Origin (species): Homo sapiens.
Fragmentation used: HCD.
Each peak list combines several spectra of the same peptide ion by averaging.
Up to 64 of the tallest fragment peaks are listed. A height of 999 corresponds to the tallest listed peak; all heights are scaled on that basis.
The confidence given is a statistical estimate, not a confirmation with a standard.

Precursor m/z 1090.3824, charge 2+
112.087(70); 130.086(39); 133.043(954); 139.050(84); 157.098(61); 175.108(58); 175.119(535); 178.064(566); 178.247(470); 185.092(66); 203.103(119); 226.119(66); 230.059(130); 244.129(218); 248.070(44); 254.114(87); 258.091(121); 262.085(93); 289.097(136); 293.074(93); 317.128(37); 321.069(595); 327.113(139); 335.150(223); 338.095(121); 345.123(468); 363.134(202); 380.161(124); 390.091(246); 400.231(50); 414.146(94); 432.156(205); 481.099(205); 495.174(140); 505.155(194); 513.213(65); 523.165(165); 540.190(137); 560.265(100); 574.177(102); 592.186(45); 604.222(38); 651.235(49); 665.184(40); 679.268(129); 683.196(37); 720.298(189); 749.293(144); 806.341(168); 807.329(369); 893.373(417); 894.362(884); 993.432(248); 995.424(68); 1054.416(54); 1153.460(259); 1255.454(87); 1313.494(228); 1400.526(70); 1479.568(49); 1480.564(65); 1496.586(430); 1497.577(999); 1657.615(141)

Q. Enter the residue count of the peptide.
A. Residues: 17.

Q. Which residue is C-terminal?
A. It is glutamine (Q).

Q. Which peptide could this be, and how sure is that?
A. TTC(cam)C(cam)C(cam)PSC(cam)C(cam)VSSC(cam)C(cam)RPQ (prob. 99%)

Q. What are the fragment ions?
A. 1497.577 [y12], 133.043 [imm C(cam)], 894.362 [y7], 321.069 [C(cam)C(cam) internal], 345.123 [b3-H2O], 807.329 [y6], 1153.460 [y9], 993.432 [y8], 1313.494 [y10], 244.129 [y2], 481.099 [C(cam)C(cam)C(cam) internal], 363.134 [b3], 505.155 [b4-H2O], 720.298 [y5], 523.165 [b4], 749.293 [y12(2+)], 1657.615 [y13], 495.174 [a4], 230.059 [SC(cam)-H2O internal], 258.091 [C(cam)P internal], 203.103 [b2], 560.265 [y4], 293.074 [C(cam)C(cam)-CO internal], 262.085 [TC(cam) internal], 1400.526 [y11], 112.087 [imm R-NH3], 226.119 [y2-H2O], 185.092 [b2-H2O], 1480.564 [y12-NH3], 175.108 [a2], 400.231 [y3], 1479.568 [y12-H2O], 248.070 [SC(cam) internal], 665.184 [b5-H2O], 604.222 [PSC(cam)C(cam)V internal], 683.196 [b5]